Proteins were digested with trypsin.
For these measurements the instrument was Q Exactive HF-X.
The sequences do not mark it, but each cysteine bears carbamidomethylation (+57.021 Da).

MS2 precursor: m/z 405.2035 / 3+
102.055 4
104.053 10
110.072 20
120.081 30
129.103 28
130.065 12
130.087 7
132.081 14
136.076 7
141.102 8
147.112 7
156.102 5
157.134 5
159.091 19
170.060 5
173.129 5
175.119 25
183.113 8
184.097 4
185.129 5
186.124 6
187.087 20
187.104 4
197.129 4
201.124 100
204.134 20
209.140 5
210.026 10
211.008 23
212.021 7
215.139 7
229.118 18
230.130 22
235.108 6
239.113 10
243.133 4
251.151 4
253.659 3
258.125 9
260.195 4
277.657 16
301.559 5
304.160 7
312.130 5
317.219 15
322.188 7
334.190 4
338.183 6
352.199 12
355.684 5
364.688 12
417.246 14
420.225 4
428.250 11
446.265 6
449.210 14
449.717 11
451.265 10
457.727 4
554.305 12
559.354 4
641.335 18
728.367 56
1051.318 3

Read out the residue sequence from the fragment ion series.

With a charge of 3+, the precursor at m/z 405.2035 amounts to 1212.589 Da as a neutral molecule.

Reading the y ions from the C-terminus, with water plus a proton (19.018) as the start:
y1 175.119: +156.101 = R
y2 304.160: +129.041 = E
y3 417.246: +113.086 = L/I
y4 554.305: +137.059 = H
y5 641.335: +87.030 = S
y6 728.367: +87.032 = S
Last y ion to MH+: 485.23 = a gap that this step does not resolve

Together the steps give <485.23>SSHLER, with each open stretch written as its mass. L stands for leucine or isoleucine, which have the same mass.

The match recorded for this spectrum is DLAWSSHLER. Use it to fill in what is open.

The gap of 485.23 is DLAW, calculated 485.227.
Peptide mass: 1212.589 Da (calculated).

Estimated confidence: very strong, 99%
Peak identities: 102.055 immonium E, 110.072 immonium H, 157.134 int LA-CO, 159.091 immonium W, 175.119 y1, 185.129 int LA, 201.124 a2, 215.139 int LE-CO, 229.118 b2, 230.130 int AW-CO, 243.133 int LE, 251.151 int HL, 258.125 int AW, 277.657 y4(2+), 304.160 y2, 312.130 int SSH, 338.183 int SHL, 355.684 y6-H2O(2+), 364.688 y6(2+), 417.246 y3, 449.210 y7-NH3(2+), 457.727 y7(2+), 554.305 y4, 641.335 y5, 728.367 y6